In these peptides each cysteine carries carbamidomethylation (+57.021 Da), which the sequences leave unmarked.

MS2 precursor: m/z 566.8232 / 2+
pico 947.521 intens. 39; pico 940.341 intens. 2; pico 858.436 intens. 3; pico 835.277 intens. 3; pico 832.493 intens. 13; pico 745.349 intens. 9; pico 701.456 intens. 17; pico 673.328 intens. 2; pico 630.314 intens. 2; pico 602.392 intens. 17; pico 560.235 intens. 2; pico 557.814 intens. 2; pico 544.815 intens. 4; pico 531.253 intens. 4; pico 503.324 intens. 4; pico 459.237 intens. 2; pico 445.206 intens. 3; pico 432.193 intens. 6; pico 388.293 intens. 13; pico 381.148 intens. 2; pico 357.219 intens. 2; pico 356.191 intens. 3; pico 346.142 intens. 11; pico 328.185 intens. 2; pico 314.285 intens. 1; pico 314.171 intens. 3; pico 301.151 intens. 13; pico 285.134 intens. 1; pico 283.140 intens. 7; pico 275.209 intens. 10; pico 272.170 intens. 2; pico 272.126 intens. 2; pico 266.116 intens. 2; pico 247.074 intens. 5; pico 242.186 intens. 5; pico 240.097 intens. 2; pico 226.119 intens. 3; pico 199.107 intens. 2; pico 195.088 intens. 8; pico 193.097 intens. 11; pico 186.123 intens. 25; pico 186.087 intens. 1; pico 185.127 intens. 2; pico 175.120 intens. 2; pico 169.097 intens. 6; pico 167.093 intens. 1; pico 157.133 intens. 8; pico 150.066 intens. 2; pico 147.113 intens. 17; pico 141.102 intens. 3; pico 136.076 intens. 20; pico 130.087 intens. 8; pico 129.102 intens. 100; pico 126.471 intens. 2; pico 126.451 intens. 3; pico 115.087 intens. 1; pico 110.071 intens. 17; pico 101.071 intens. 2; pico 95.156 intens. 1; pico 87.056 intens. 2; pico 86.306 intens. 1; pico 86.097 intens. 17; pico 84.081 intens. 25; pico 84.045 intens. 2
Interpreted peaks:
ion	m/z
imm K-NH3	84.081
imm L/I	86.097
y(1)-H2O	129.102
y(1)-NH3	130.087
y(1)	147.113
b(2)-NH3	169.097
b(2)	186.123
internal IK	242.186
internal DM	247.074
y(2)	275.209
b(3)-H2O	283.140
b(3)	301.151
internal VVD	314.171
internal VDI	328.185
internal DMV	346.142
y(3)	388.293
b(4)	432.193
y(4)	503.324
b(5)	531.253
p-H2O++	557.814
y(5)	602.392
y(6)	701.456
b(7)	745.349
y(7)	832.493
b(8)	858.436
y(8)	947.521
Proposed peptide: GKDMVVDIKK
Match probability: 0.99
Formula: C49H89N13O15S
Theoretical neutral mass: 1131.6322 Da
Backbone bonds with an ion: 8 of 9
Protein's organism: Sordaria macrospora
Stretches of unproven order: G1-K2

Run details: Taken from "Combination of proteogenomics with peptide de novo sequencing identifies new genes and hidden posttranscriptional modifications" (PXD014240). Organism of origin: Sordaria macrospora. Enzyme: trypsin.